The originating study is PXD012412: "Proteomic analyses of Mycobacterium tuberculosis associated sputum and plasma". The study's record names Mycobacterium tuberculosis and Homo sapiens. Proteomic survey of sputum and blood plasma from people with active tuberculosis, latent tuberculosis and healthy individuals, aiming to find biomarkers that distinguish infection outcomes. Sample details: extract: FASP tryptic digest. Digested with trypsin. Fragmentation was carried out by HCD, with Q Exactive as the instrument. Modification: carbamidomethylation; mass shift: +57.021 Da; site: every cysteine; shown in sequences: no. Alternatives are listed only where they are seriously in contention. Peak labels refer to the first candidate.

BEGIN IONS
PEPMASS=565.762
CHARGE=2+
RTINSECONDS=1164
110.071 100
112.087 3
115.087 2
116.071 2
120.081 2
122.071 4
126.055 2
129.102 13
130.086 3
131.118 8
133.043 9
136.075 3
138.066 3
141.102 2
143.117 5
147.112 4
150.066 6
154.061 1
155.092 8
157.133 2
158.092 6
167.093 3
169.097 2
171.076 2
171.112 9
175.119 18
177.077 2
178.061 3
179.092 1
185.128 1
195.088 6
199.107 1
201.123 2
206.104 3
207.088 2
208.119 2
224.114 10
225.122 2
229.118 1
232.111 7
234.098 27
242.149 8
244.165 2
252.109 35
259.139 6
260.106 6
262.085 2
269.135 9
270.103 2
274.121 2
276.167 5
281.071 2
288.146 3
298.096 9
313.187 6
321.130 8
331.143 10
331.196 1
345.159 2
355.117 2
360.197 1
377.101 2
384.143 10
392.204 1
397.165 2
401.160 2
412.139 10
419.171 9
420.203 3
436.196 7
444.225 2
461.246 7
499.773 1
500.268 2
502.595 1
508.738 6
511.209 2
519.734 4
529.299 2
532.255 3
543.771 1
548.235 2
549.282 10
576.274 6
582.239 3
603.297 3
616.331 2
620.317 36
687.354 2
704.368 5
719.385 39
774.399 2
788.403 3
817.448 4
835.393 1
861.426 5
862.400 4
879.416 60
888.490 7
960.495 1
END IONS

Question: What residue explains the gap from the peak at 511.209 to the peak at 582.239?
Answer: The residue mass of alanine (A) is 71.037, which matches the gap of 71.030.

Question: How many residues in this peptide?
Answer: Its length is 10 residues.

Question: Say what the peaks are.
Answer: 110.071 (H immonium), 112.087 (R-NH3 immonium), 133.043 (C(cam) immonium), 143.117 (int VA-CO), 157.133 (int AL-CO), 158.092 (y1-NH3), 167.093 (int GH-CO), 171.112 (int VA), 175.119 (y1), 185.128 (int AL), 195.088 (int GH), 224.114 (a3), 232.111 (int CV-CO), 234.098 (b3-H2O), 252.109 (b3), 259.139 (y2-NH3), 260.106 (int CV), 262.085 (int CT), 270.103 (int HC-CO), 274.121 (int LC), 276.167 (y2), 298.096 (int HC), 331.143 (int CVA), 345.159 (int ALC), 355.117 (int GHC), 360.197 (y6++), 384.143 (a4), 397.165 (int HCV), 412.139 (b4), 419.171 (y3-NH3), 436.196 (y3), 444.225 (int CVAL), 508.738 (y8++), 511.209 (b5), 532.255 (y4-NH3), 549.282 (y4), 582.239 (b6), 603.297 (y5-NH3), 620.317 (y5), 719.385 (y6), 879.416 (y7)

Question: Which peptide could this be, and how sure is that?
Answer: {"GGHCVALCTR": "very strong, 99%"}